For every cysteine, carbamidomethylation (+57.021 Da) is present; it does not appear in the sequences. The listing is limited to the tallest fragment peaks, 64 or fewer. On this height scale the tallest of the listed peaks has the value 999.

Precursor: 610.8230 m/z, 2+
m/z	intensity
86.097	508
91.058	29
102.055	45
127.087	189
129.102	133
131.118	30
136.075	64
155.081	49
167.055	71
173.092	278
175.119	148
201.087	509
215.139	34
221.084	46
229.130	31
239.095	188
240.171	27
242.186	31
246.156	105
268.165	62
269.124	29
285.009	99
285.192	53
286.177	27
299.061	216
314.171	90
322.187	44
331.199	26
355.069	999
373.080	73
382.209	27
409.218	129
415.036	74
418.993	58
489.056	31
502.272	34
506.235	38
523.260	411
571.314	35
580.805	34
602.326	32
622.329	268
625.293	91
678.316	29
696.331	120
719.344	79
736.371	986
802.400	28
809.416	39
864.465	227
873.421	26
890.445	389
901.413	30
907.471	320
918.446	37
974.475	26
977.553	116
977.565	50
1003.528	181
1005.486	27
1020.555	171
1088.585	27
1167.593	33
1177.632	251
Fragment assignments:
- y1 +R, 175.119
- y2 +F, 322.187
- y3 +S, 409.218
- y4 +N, 523.260
- y5 +V, 622.329
- y6 +N, 736.371
- y7 +K[+43.0058], 907.471
- y8 +I, 1020.555
- b2 +AE, 201.087
- b3 +I, 314.171
- y4-NH3, 506.235
- y6-NH3, 719.344
- y7-NH3, 890.445
- y8-NH3, 1003.528
- y8-NH3++, 502.272
- a2, 173.092
- a3, 286.177
- int(IK[+43.0058]), 285.192
- immonium L/I, 86.097
- immonium E, 102.055
First choice: AEIK[+43.0058]NVNSFR - 90%
Modifications: carbamylation on K4; Molecular formula: C52H85N17O17; Calculated mass: 1219.6309 Da; Bond coverage: 8 of 9; Order not fixed by the main ion series: A1-E2

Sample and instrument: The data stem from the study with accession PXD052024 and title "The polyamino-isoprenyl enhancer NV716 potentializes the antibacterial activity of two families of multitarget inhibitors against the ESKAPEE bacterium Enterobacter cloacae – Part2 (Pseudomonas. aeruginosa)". Sample species: Pseudomonas aeruginosa BWHPSA046. Target proteins of the cyclophostin/cyclipostin analog inhibitor probe CyC32yne were captured from a total lysate of Pseudomonas aeruginosa PAO1 by click-chemistry activity-based protein profiling. Probe-treated lysate was compared with a DMSO control lysate by label-free proteomics. Protein cleavage by trypsin. Recorded on Q Exactive Plus. The software merged each recognised isotope cluster into one peak at charge 1.